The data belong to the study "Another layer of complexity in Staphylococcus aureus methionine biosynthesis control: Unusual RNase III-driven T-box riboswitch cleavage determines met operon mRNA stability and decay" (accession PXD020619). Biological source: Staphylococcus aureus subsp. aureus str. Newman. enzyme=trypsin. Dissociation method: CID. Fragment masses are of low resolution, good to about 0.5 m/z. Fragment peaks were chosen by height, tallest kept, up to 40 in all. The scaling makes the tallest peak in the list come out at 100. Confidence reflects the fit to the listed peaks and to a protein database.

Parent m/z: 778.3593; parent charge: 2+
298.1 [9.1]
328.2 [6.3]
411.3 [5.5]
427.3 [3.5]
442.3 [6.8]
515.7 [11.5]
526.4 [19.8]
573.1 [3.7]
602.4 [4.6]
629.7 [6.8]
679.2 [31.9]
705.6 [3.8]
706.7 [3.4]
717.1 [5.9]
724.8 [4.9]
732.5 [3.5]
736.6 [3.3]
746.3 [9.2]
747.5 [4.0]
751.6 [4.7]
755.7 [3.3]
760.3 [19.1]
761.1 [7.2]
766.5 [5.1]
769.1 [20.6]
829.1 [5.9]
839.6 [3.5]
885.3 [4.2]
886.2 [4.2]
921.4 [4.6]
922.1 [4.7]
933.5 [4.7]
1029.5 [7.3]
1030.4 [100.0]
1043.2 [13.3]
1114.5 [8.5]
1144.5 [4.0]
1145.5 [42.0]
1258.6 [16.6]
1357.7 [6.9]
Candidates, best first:
* VVVLDPSEDC[Carbamidomethyl]PC[Carbamidomethyl]R[Label:13C(6)15N(4)] [99%]
PTMs: carbamidomethylation on C10, carbamidomethylation on C12 and a heavy SILAC label on R13
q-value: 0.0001
From protein: N5-carboxyaminoimidazole ribonucleotide synthase (purK, Q99V32)
Annotated peaks: b3 298.1, y2-17 328.2, b4 411.3, y3 442.3, y8^2+ 515.7, b5 526.4, y4 602.4, y11^2+ 679.2, parent-18^2+ 769.1, b8 839.6, y7 933.5, y8 1030.4, b10 1114.5, y9 1145.5, y10 1258.6, y11 1357.7